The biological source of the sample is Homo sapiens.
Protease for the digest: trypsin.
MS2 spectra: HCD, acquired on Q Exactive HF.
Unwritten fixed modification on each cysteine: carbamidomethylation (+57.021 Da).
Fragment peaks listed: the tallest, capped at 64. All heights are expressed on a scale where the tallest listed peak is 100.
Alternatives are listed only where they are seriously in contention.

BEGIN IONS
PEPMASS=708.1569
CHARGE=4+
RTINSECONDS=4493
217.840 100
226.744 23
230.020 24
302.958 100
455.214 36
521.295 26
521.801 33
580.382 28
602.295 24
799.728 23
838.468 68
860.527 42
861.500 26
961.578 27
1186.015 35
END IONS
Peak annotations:
* 860.527 = y7
* 961.578 = y8 +T
* 838.468 = y14^2
* 521.295 = b9^2
* 455.214 = int(PIED)
* 521.801 = b9^2 isotope
Leading candidate: KLEKATQELIPIEDFITPLKFLDK
How sure: low, 60%
Also possible: anything else (low, 40%)
Measured neutral mass: 2828.598 Da